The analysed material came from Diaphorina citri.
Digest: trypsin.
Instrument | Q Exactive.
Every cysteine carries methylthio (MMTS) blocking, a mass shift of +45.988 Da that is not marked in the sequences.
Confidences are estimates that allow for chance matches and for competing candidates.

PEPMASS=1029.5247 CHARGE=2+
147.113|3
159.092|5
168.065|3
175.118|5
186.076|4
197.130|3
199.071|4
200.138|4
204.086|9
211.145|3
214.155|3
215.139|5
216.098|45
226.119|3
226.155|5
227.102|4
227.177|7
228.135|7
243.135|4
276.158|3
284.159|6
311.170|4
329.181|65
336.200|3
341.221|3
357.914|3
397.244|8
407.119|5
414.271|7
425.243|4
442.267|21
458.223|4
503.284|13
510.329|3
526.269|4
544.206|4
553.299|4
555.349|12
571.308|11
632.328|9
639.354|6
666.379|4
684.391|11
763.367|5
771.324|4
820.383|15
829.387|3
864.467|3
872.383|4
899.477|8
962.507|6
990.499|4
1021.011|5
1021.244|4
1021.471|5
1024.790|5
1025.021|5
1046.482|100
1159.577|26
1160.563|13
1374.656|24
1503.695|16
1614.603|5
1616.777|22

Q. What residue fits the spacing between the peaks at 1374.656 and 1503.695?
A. Spacing 129.039 -> glutamate (E), residue mass 129.043.

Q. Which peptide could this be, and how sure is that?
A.
1) TNLILESQLPEGMEGGLEK | very high, 99%

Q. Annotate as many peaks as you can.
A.
y10	1046.482
b3	329.181
b2	216.098
y11	1159.577
y13	1374.656
y15	1616.777
b4	442.267
y14	1503.695
y8	820.383
y5	503.284
b5	555.349
b6	684.391
y6	632.328
b8	899.477
internal-LI	227.177
internal-NL	228.135
a4	414.271
parent-NH3^2	1021.011
internal-LE-CO	215.139
y7	763.367
internal-PE	227.102
internal-NL-CO	200.138
b2-NH3	199.071
b6-H2O	666.379
b4-NH3	425.243
b3-H2O	311.170
internal-LE	243.135
internal-LESQ	458.223
internal-PEGME	544.206
internal-NLI	341.221
y2	276.158
internal-LP	211.145
y1	147.113

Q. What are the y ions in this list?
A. y1, y2, y5, y6, y7, y8, y10, y11, y13, y14 and y15.

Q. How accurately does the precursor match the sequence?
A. The calculated value is m/z 1029.5248, and the resulting error is -0.1 ppm.

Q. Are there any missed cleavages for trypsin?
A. None present.

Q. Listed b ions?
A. b2, b3, b4, b5, b6 and b8.